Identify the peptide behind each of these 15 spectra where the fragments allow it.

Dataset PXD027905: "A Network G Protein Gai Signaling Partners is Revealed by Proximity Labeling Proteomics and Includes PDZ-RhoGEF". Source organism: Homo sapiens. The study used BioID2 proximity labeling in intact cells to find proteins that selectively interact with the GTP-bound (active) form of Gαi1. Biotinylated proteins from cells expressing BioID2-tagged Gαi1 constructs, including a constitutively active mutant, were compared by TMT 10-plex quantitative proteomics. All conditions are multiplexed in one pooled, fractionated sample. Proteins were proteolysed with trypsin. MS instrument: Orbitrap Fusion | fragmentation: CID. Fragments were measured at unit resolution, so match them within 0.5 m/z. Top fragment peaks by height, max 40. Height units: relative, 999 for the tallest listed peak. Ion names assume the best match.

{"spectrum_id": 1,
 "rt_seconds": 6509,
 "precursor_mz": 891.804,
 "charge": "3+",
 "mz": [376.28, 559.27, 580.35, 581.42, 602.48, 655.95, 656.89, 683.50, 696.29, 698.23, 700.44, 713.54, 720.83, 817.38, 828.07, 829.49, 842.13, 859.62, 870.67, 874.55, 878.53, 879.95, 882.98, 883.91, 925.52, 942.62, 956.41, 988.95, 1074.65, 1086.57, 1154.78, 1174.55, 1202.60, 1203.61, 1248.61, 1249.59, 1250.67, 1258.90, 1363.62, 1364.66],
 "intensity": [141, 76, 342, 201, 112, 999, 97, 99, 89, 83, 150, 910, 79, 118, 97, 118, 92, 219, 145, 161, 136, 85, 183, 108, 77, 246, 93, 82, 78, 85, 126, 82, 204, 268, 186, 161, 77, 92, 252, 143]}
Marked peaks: y1+ +K(+229.16) at 376.28, y4+ +PAR at 700.44, y5+ +E at 829.49, y6+ +L at 942.62, y8+ +LV at 1154.78, y10++ +GV at 655.95, y11++ +N(+0.98) at 713.54, y13++ +ND at 828.07, y14++ +T at 878.53, b3+ +(+229.16)-EAE at 559.27, b5+ +EE at 817.38, b9+ at 1248.61, b10+ +N(+0.98) at 1363.62, y4-NH3+ at 683.50, y6-NH3+ at 925.52, y14-H2O+++ or y14-NH3+++ at 580.35, b9+ isotope at 1249.59, b10+ isotope at 1364.66
Leading candidate: (+229.16)-EAEEETTNDN(+0.98)GVLVLEPARK(+229.16)
ID confidence: 98%
Other candidates: none close
Bond coverage: 11 of 19
Source protein: Cell surface glycoprotein MUC18 (MCAM, P43121)
Protein positions: 293-312
Observed mass: 2672.390 Da

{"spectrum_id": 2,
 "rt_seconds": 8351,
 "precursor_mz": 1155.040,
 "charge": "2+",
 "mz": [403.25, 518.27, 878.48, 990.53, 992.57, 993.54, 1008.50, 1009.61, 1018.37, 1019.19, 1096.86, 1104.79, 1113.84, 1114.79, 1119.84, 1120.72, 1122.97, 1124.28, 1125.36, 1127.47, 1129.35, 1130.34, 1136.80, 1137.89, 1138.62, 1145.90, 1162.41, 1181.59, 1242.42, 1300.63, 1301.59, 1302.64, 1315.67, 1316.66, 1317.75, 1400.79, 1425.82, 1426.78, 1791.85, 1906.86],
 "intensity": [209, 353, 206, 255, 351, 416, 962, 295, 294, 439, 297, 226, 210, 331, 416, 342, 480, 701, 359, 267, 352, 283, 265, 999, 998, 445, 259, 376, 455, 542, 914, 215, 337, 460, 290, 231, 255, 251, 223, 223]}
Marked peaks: y3+ +LDR at 403.25, y4+ +D at 518.27, b6+ at 992.57, b10+ at 1400.79, b13+ +YLN(+0.98) at 1791.85, b14+ +D at 1906.86, prec-H2O++ at 1145.90
Leading candidate: (+229.16)-EYQLNDSASYYLN(+0.98)DLDR
ID confidence: 45%
Other candidates: (+229.16)-EYQLN(+0.98)DSASYYLNDLDR (5%)
Too few site-determining ions to place the modification firmly.
Observed mass: 2308.065 Da

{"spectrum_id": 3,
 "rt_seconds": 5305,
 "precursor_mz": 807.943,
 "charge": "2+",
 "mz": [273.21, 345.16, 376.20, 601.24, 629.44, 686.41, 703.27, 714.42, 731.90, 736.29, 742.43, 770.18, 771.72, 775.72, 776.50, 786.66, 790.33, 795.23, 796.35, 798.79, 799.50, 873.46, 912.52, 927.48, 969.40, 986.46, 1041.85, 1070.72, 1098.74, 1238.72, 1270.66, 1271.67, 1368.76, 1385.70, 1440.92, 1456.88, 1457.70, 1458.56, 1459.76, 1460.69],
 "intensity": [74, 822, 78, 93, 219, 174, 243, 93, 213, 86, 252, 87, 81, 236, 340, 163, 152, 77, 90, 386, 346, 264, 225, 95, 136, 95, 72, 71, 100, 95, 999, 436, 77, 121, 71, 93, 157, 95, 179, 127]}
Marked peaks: y7+ at 703.27, y9+ +GI at 873.46, y10+ +I at 986.46, y13+ +GQV at 1270.66, b1+ +(+229.16)-N(+0.98) at 345.16, b4+ +GQV at 629.44, b5+ +I at 742.43, b7+ +GI at 912.52, b8+ +G at 969.40, b13+ at 1440.92, a5+ at 714.42, prec-H2O++ at 798.79, y13+ isotope at 1271.67
Leading candidate: (+229.16)-N(+0.98)GQVIGIGAGQQSR
ID confidence: 99%
Other candidates: none close
Bond coverage: 6 of 13
Source protein: Bifunctional purine biosynthesis protein ATIC (ATIC, P31939)
Protein positions: 438-451
Observed mass: 1613.871 Da

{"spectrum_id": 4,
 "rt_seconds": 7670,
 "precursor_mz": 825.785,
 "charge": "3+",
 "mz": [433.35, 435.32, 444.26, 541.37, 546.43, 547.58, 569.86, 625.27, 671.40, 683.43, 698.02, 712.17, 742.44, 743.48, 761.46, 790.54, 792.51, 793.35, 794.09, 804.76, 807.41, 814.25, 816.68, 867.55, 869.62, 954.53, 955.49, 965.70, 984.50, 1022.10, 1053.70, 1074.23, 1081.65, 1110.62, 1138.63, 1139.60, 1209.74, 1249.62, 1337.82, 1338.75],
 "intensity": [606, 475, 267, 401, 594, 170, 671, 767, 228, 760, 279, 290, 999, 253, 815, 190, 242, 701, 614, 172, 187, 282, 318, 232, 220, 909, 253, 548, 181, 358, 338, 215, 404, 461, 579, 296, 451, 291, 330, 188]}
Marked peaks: -
Leading candidate: unassigned
Observed mass: 2474.333 Da

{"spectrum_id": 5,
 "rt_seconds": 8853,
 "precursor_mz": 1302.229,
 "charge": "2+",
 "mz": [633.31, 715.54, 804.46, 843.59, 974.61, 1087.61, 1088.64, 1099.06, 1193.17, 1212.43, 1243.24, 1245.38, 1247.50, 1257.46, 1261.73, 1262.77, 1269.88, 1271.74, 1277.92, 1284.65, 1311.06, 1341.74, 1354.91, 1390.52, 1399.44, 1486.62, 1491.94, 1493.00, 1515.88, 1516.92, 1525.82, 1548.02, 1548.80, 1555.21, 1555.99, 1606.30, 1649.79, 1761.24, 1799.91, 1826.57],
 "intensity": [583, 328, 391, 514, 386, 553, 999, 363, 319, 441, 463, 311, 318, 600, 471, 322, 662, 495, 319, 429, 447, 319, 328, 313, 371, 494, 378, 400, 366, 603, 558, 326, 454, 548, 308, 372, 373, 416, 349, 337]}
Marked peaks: y5+ at 843.59, y7+ +ED at 1087.61, y11+ at 1515.88, b6+ at 804.46, b8+ +GI at 974.61
Leading candidate: (+229.16)-MITSAAGIISLLDEDEPQLK(+229.16) picked at isotope +1
ID confidence: 65%
Other candidates: (+229.16)-MITSAAGIISLLDEDEPQ(+0.98)LK(+229.16) (10%)
The 1 Da shift has two readings: isotope or deamidation.
Observed mass: 2602.443 Da (M+1 peak)

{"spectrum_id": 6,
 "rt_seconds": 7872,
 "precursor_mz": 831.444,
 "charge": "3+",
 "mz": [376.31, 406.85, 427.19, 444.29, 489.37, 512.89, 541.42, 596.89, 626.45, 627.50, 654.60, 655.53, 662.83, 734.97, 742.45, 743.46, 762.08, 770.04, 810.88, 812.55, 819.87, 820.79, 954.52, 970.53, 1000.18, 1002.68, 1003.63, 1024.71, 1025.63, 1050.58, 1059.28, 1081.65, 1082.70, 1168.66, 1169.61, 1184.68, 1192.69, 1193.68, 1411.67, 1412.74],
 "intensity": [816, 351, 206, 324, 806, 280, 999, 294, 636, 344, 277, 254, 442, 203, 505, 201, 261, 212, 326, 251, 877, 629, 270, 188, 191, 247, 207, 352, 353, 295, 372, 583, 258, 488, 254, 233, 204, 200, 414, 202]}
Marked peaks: y1+ +K(+229.16) at 376.31, y2+ +L at 489.37, y3+ +H at 626.45, y4+ +W at 812.55, y4++ at 406.85, y6+ +PD at 1024.71, y6++ at 512.89, y7+ +G at 1081.65, y7++ at 541.42, y11++ at 762.08, y12++ +D at 819.87, b2+ +(+229.16)-VD at 444.29, b5+ +INA at 742.45, b7+ +P(+15.99)D at 970.53, b9+ +VD at 1184.68, b11+ +VQ at 1411.67, b12++ +G at 734.97, b16++ at 1002.68, b17++ +L at 1059.28, y8-NH3+ at 1192.69, y3+ isotope at 627.50, b5+ isotope at 743.46, b11+ isotope at 1412.74
Leading candidate: (+229.16)-VDINAP(+15.99)DVDVQGPDWHLK(+229.16)
ID confidence: 60%
Other candidates: none close
Observed mass: 2491.310 Da

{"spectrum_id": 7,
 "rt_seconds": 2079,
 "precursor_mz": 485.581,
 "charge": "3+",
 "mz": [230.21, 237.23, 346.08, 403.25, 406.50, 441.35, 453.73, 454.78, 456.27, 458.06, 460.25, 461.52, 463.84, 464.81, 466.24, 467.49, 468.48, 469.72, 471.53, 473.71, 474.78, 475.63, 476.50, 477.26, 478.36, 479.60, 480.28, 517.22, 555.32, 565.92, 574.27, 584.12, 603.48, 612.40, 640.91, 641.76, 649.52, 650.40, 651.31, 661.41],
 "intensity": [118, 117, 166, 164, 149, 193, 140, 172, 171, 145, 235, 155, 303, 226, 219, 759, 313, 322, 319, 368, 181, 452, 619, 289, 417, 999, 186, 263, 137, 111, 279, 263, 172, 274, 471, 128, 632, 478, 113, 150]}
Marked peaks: y4+ at 346.08, y5+ +G at 403.25, y6+ +G at 460.25, y7+ +G at 517.22, y8+ +G at 574.27, y9+ +S at 661.41, b2++ +(+229.16)-SR at 237.23, b6++ at 441.35, b7++ +G at 469.72, b10++ +GGG at 555.32, b11++ +G at 584.12, b12++ +G at 612.40, b13++ +G at 640.91, b2-NH3+ at 456.27, b12-H2O++ or b3-NH3+ at 603.48, prec-H2O+++ at 479.60
Leading candidate: (+229.16)-SRFSSSGGGGGGGR
ID confidence: 99%
Other candidates: none close
Bond coverage: 10 of 13
Source protein: Keratin, type I cytoskeletal 9 (KRT9, P35527)
Protein positions: 33-46
Observed mass: 1453.721 Da

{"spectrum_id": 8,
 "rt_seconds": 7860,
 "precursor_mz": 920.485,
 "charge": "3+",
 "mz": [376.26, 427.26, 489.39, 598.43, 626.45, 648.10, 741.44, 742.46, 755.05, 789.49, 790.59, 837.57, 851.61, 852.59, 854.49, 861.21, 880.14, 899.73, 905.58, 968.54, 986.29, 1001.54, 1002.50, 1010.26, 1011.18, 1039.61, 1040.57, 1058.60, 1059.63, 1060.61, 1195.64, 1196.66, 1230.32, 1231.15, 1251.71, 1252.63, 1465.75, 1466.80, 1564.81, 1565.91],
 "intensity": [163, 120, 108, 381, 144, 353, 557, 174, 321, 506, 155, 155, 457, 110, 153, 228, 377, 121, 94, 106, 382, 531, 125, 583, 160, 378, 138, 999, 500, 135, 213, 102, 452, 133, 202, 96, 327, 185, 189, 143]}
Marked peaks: y1+ +K(+229.16) at 376.26, y2+ +L at 489.39, y4+ +WN at 789.49, y6+ +PD at 1001.54, y7+ +G at 1058.60, y8+ +H at 1195.64, y9++ +V at 648.10, y11++ +VD at 755.05, y13++ +PD at 861.21, y16++ +LNA at 1010.26, y20++ at 1230.32, b5+ at 741.44, b6+ +L at 854.49, b7+ +N at 968.54, b8+ +A at 1039.61, b10+ +PD at 1251.71, b12+ +VD at 1465.75, b13+ +V at 1564.81, b14++ +H at 851.61, b15++ +G at 880.14, b17++ +PD at 986.29, y8++ or y14+++ at 598.43, b4+ or b10++ at 626.45, b5+ isotope at 742.46, y4+ isotope at 790.59, y6+ isotope at 1002.50, y7+ isotope at 1059.63, y8+ isotope at 1196.66, b10+ isotope at 1252.63, b12+ isotope at 1466.80, b13+ isotope at 1565.91
Leading candidate: (+229.16)-APEVN(+0.98)LNAPDVDVHGPDWNLK(+229.16)
ID confidence: 95%
Other candidates: none close
Bond coverage: 13 of 20
Source protein: Neuroblast differentiation-associated protein AHNAK (AHNAK, Q09666)
Protein positions: 3453-3473
Observed mass: 2758.433 Da

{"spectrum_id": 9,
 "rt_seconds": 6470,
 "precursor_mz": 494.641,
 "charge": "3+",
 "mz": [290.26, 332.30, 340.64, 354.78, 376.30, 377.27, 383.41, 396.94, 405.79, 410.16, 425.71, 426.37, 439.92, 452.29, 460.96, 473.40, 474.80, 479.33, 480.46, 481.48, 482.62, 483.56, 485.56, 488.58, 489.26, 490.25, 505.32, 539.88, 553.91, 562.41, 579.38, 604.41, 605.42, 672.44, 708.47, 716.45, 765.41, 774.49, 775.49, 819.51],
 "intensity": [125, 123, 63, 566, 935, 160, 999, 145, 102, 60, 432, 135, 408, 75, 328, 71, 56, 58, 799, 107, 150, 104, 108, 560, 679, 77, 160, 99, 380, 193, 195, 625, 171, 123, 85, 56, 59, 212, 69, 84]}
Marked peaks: y1+ +K(+229.16) at 376.30, y3+ +DI at 604.41, y5+ +GL at 774.49, b2+ +(+229.16)-IH at 480.46, b3+ +V at 579.38, b3++ at 290.26, b4+ +E at 708.47, b4++ at 354.78, b5+ +G at 765.41, b5++ at 383.41, b6++ +L at 439.92, b8++ +DI at 553.91, y1+ isotope at 377.27, b2+ isotope at 481.48, y3+ isotope at 605.42, y5+ isotope at 775.49
Leading candidate: (+229.16)-IHVEGLDIK(+229.16)
ID confidence: 99%
Other candidates: none close
Bond coverage: 6 of 8
Source protein: Neuroblast differentiation-associated protein AHNAK (AHNAK, Q09666)
Protein positions: 5129-5137
Observed mass: 1480.901 Da

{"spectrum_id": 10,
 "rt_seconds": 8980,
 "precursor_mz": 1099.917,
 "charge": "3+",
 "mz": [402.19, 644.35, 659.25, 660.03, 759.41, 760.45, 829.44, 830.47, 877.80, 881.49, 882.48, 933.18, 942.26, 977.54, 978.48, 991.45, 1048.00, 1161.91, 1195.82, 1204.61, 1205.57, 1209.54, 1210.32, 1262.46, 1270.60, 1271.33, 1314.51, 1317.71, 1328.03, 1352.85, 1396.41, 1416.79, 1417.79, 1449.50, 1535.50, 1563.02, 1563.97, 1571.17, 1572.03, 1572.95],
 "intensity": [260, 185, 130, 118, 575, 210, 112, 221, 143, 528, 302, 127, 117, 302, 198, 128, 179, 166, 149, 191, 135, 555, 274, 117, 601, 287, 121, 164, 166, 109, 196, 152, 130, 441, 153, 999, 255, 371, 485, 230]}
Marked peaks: y7+ at 881.49, y9+ +NK(+229.16) at 1352.85, y12++ +C(+57.02)IQ at 877.80, y14++ +VQ at 991.45, y15++ +L at 1048.00, y19++ at 1270.60, y20++ +N(+0.98) at 1328.03, b2+ +(+229.16)-GD at 402.19, b4+ +LE at 644.35, b5+ +N(+0.98) at 759.41, b6+ +A at 830.47, b7+ +F at 977.54, b9+ +LN at 1204.61, b10+ +L at 1317.71, b11+ +V at 1416.79, b17++ at 1209.54, b19++ +PL at 1314.51, b5+ isotope at 760.45, y7+ isotope at 882.48, b7+ isotope at 978.48, b9+ isotope at 1205.57, b11+ isotope at 1417.79
Leading candidate: (+229.16)-GDLEN(+0.98)AFLNLVQC(+57.02)IQNK(+229.16)PLYFADR
ID confidence: 95%
Other candidates: none close
Bond coverage: 12 of 23
Source protein: Annexin A2 (ANXA2, P07355)
Protein positions: 250-273
Observed mass: 3296.729 Da

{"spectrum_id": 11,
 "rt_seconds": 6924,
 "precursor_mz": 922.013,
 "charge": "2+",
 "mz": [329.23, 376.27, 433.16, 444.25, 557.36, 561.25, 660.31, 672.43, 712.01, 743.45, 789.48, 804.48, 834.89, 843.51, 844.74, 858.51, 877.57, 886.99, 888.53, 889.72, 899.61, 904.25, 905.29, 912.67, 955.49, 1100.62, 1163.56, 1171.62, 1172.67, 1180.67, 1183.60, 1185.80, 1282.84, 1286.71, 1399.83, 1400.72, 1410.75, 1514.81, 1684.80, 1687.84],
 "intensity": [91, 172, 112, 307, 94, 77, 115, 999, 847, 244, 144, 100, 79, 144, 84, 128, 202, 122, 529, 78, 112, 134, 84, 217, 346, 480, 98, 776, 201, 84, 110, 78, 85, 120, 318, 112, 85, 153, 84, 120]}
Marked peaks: y1+ +K(+229.16) at 376.27, y2+ +G at 433.16, y3+ +Q at 561.25, y4+ +V at 660.31, y5+ +E at 789.48, y6+ +V at 888.53, y8+ +PD at 1100.62, y9+ +A at 1171.62, y10+ +N(+0.98) at 1286.71, y11+ +I at 1399.83, y12+ +D at 1514.81, b1+ +(+229.16)-V at 329.23, b2+ +D at 444.25, b3+ +I at 557.36, b4+ +N(+0.98) at 672.43, b5+ +A at 743.45, b7+ +PD at 955.49, b9+ +VE at 1183.60, b11+ +VQ at 1410.75, y6+ isotope at 889.72, y9+ isotope at 1172.67, y11+ isotope at 1400.72
Leading candidate: (+229.16)-VDIN(+0.98)APDVEVQGK(+229.16)
ID confidence: 99%
Other candidates: none close
Bond coverage: 11 of 12
Source protein: Neuroblast differentiation-associated protein AHNAK (AHNAK, Q09666)
Protein positions: 3385-3397
Observed mass: 1842.011 Da

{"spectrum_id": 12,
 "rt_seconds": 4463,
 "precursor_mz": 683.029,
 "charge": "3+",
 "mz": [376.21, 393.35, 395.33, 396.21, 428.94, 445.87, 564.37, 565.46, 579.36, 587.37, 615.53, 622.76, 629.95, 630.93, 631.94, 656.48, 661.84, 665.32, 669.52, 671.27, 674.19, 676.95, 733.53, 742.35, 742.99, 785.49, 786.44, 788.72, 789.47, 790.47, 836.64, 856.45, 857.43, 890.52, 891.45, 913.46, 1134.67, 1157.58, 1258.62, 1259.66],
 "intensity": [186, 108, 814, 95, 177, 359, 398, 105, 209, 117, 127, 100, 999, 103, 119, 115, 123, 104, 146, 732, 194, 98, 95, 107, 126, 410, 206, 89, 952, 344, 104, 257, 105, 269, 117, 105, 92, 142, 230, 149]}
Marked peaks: y1+ +K(+229.16) at 376.21, y3+ +ST at 564.37, y6+ +PGA at 789.47, y6++ at 395.33, y7+ +T at 890.52, y7++ at 445.87, y9+ +N(+0.98)E at 1134.67, y11++ +AG at 631.94, b6+ at 785.49, b6++ at 393.35, b7+ +A at 856.45, b7++ at 428.94, b8+ +G at 913.46, b10+ +N(+0.98)E at 1157.58, b10++ at 579.36, b11+ +T at 1258.62, b11++ at 629.95, b14++ +PGA at 742.35, b16++ +ST at 836.64, b12-H2O++ at 669.52, b14-H2O++ at 733.53, a4+ or y10-H2O++ at 587.37, y3+ isotope at 565.46, b6+ isotope at 786.44, y6+ isotope at 790.47, b7+ isotope at 857.43, y7+ isotope at 891.45, b11+ isotope at 1259.66
Leading candidate: (+229.16)-SNPSAVAGN(+0.98)ETPGASTK(+229.16)
ID confidence: 90%
Other candidates: none close
Bond coverage: 7 of 16
Source protein: Tight junction protein 2 (TJP2, Q9UDY2)
Protein positions: 1017-1033
Observed mass: 2046.065 Da

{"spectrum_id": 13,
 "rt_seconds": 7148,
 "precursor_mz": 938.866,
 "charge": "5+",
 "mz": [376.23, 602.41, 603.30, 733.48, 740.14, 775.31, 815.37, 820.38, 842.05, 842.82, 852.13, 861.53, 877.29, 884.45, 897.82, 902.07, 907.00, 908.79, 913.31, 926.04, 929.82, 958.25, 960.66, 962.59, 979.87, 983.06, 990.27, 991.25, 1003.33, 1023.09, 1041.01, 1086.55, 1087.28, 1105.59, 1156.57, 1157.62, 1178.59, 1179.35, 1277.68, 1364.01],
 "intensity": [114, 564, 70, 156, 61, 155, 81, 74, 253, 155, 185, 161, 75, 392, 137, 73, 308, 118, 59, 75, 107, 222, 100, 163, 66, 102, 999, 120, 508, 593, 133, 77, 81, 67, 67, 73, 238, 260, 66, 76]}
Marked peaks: y1+ +K(+229.16) at 376.23, y3+ +PE at 602.41, y4+ +M at 733.48, y5+ +Q at 861.53, y6+ +V at 960.66, y8+ +PV at 1156.57, y12++ at 842.05, y21+++ at 979.87, b6+ at 775.31, b13++ at 913.31, b18+++ at 897.82, b21+++ +SDD at 1003.33, b22+++ +I at 1041.01, b25+++ +HFE at 1178.59
Leading candidate: (+229.16)-ANTSGDFEK(+229.16)DDDAYK(+229.16)TEDSDDIHFEPVVQMPEK(+229.16) picked at isotope +1
ID confidence: 99%
Other candidates: none close
Bond coverage: 12 of 32
Observed mass: 4689.294 Da (M+1 peak)

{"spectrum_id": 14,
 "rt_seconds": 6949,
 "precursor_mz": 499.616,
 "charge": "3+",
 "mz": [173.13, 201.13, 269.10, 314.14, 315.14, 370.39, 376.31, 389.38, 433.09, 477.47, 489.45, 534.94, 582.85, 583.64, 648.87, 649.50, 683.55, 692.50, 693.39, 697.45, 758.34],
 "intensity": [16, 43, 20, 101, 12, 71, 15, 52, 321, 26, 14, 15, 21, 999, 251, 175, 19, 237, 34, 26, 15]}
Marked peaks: y1+ +K(+229.16) at 376.31, y4++ +LHL at 370.39, y6++ +VD at 477.47, y8++ +PD at 583.64, y8+++ at 389.38, y9++ +M at 648.87, y9+++ at 433.09, y10++ +S at 692.50, b2+ +IS at 201.13, b7+ at 758.34, b3-H2O+ or y3++ at 314.14
Leading candidate: ISMPDVDLHLK(+229.16)
ID confidence: 99%
Other candidates: none close
Bond coverage: 6 of 10
Source protein: Neuroblast differentiation-associated protein AHNAK (AHNAK, Q09666)
Observed mass: 1495.826 Da

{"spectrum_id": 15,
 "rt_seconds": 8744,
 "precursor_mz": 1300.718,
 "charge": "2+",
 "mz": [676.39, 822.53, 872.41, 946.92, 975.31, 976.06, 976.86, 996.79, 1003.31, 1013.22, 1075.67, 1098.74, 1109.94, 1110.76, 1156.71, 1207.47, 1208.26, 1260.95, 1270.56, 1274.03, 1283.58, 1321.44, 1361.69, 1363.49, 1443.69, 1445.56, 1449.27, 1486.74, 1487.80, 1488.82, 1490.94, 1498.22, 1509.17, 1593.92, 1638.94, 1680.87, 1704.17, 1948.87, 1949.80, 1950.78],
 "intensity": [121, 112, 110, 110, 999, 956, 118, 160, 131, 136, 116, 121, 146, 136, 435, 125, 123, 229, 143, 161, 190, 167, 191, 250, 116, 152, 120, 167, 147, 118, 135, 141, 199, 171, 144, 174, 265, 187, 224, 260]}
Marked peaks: y4+ at 676.39, y10+ at 1361.69, y11+ +E at 1490.94, b8+ at 996.79, b9+ +L at 1109.94, b13-NH3+ at 1593.92
Leading candidate: (+229.16)-VAIAALEVLEEENLAENADK(+229.16) picked at isotope +1
ID confidence: 60%
Other candidates: none close
Observed mass: 2599.421 Da (M+1 peak)